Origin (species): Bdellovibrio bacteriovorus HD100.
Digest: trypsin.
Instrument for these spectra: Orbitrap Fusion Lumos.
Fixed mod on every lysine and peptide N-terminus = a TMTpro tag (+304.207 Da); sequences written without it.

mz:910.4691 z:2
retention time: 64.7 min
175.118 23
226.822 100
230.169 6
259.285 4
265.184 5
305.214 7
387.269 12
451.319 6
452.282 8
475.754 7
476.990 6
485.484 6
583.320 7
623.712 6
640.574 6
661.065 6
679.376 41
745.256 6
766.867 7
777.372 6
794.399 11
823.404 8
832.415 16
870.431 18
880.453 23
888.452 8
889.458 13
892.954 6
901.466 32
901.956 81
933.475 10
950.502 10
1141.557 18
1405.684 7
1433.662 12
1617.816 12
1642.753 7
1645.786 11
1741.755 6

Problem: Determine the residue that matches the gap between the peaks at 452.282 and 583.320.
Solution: The separation is 131.038, consistent with methionine (M) at residue mass 131.040.

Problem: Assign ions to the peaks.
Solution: y1 at 175.118, y3 at 387.269, y5 at 679.376, y6 at 794.399, y7 at 950.502, y7^2 at 475.754, b1 at 452.282, b2 at 583.320, b5 at 870.431, b7 at 1141.557, b9 at 1433.662, b10^2 at 766.867, b11^2 at 823.404, y6-17 at 777.372, y7-17 at 933.475, precursor-18^2 at 901.466, precursor-17^2 at 901.956, whole tag at 305.214

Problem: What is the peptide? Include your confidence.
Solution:
  FMATDRDYEVLR (99%)

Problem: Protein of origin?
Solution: Elongation factor 4 (lepA, P60930), residues 227 to 238.

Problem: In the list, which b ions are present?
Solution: b1, b2, b5, b7, b9, b10 and b11.

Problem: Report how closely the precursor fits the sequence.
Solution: The error is -1.2 ppm relative to the theoretical m/z of 910.4702.

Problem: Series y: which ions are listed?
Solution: y1, y3, y5, y6 and y7.